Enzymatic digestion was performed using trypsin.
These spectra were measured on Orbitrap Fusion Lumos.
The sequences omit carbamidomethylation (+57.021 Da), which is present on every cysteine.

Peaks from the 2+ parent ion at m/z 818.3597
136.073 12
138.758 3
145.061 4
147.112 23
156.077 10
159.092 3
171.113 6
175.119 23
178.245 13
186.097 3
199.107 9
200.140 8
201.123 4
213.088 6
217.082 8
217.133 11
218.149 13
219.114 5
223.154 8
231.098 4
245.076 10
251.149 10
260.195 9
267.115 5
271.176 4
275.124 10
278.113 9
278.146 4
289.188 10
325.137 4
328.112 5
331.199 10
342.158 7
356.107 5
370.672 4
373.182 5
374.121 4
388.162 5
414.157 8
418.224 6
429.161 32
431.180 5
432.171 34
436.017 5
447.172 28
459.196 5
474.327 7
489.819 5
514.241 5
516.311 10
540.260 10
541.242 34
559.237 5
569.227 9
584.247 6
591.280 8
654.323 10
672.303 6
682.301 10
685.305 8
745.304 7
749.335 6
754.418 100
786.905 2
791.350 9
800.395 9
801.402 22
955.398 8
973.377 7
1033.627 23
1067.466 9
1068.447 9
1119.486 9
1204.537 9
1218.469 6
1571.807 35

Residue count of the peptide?
It contains 13 residues.

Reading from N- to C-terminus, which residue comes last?
Lysine [K].

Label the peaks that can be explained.
147.112 [y1] | 218.149 [y2] | 289.188 [y3] | 418.224 [y4] | 791.350 [y7] | 1204.537 [y10] | 432.171 [b3] | 569.227 [b4] | 682.301 [b5] | 1218.469 [b9] | 745.304 [b12++] | 200.140 [y2-H2O] | 201.123 [y2-NH3] | 271.176 [y3-H2O] | 414.157 [b3-H2O] | 267.115 [a2] | 356.107 [int(EED-H2O)] | 374.121 [int(EED)] | 136.073 [imm. Y]

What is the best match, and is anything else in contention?
- YMHHLYEEDEAAK [very high]